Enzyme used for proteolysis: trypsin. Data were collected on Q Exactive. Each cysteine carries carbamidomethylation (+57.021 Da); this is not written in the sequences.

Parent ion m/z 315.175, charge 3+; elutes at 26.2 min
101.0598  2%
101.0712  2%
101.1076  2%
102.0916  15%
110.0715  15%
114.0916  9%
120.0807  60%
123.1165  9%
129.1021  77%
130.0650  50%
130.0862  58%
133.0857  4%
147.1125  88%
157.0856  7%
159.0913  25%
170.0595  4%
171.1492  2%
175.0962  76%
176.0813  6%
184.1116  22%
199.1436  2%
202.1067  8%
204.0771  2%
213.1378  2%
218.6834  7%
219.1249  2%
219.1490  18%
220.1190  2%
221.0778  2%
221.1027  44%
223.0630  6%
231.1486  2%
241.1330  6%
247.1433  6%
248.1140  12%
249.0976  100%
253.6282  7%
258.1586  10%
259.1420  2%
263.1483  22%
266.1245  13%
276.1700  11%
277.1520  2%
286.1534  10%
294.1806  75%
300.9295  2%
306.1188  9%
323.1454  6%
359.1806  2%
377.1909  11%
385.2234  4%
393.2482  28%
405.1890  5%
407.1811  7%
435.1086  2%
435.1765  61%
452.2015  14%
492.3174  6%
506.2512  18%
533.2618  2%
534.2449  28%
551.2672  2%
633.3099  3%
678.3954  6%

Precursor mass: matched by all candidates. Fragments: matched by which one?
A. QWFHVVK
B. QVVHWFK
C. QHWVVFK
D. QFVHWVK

The answer is C.

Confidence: high
Annotation: a1 (101.07); imm(K) (101.11); imm(H) (110.07); imm(F) (120.08); y1-H2O (129.10); y1-NH3 (130.09); y1 (147.11); imm(W) (159.09); int. VV-CO (171.15); int. VV (199.14); int. VF-CO (219.15); int. VF (247.14); b2-H2O (248.11); b2-NH3 (249.10); int. WV-CO (258.16); b2 (266.12); y2-H2O (276.17); y2-NH3 (277.15); int. WV (286.15); y2 (294.18); int. WVV (385.22); y3 (393.25); b3-NH3 (435.18); b3 (452.20); y4 (492.32); b4-H2O (533.26); b4-NH3 (534.24); b4 (551.27); b5-NH3 (633.31); y5 (678.40)